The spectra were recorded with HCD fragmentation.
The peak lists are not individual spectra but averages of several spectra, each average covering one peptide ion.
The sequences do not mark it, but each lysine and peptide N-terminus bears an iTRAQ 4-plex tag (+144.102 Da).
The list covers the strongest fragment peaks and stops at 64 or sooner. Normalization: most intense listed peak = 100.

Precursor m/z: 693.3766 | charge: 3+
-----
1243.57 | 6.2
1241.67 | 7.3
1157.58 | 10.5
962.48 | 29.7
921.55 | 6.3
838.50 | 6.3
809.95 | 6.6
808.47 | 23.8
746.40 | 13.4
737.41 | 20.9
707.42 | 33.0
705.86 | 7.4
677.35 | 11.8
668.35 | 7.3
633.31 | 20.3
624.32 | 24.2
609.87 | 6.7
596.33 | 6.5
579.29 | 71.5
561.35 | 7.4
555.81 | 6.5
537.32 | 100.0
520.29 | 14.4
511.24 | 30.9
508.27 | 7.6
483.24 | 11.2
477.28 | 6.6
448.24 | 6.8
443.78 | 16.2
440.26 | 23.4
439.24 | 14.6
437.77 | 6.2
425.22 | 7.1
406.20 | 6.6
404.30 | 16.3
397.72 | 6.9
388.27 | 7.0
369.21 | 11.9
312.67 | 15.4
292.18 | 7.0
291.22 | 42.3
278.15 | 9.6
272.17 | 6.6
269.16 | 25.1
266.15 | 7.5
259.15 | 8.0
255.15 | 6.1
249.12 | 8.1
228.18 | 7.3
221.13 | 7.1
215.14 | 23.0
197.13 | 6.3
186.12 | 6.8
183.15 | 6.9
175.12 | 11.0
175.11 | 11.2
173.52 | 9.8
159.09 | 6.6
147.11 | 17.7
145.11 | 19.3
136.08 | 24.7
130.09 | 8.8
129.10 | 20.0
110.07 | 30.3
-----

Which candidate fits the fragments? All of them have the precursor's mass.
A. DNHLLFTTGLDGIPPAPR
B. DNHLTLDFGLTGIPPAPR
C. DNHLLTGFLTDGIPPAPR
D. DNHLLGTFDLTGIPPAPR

The answer is D. b and y ions matched to peaks: 11 for A, 13 for B, 12 for C and 17 for D.

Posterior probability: 99%
Interpreted peaks: y5 (537.32) | b9++ (579.29) | y7 (707.42) | b3 (511.24) | H immonium (110.07) | y5++ (269.16) | b4 (624.32) | y8 (808.47) | y4 (440.26) | int(LT) (215.14) | b5 (737.41) | cleaved tag (145.11) | b4++ (312.67) | b7-H2O++ (439.24) | y5-NH3 (520.29) | b5++ (369.21) | b11-H2O++ (677.35) | a3 (483.24) | y1 (175.12) | b9 (1157.58) | int(TF) (249.12) | int(PPA) (266.15) | b12-H2O++ (705.86) | int(TF-CO) (221.13) | b6++ (397.72) | b7++ (448.24) | y2 (272.17) | a4 (596.33) | int(LT-H2O) (197.13) | y9 (921.55) | y2-NH3 (255.15)